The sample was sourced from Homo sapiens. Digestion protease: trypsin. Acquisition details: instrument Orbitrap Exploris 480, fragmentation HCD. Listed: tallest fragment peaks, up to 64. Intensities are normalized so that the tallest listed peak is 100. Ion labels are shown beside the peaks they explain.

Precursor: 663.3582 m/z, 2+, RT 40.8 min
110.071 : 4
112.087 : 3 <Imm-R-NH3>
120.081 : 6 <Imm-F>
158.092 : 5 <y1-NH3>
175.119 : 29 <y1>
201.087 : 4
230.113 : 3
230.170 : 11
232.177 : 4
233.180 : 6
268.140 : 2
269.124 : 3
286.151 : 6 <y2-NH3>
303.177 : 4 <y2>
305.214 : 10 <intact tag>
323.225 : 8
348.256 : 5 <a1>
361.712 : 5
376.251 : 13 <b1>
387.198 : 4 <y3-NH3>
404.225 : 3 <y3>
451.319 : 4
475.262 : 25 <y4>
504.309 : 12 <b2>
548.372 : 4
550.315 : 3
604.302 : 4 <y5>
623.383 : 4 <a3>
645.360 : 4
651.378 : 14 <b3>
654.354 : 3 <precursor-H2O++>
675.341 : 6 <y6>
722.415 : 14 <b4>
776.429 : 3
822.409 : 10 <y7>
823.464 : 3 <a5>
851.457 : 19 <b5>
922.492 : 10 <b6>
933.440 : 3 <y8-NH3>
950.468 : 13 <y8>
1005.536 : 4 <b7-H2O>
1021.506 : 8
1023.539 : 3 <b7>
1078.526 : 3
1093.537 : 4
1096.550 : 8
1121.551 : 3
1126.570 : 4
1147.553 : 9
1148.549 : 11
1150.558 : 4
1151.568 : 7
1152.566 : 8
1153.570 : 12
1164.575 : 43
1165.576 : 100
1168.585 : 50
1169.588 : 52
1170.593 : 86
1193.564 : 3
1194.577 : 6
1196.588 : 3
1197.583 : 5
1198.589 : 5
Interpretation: [TMTpro]-AQFAEATQR
Assignment confidence: near certain, 99%
Other candidates: none in contention
Elemental formula: C51[13C]7H93N15[15N]2O18
Calculated monoisotopic mass: 1324.7060 Da
Precursor error: -3.1 ppm
Matched intensity: 32%
Bond coverage: 8 of 8
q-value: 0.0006
Measured neutral mass: 1324.702 Da
Residues whose order the peaks leave open: none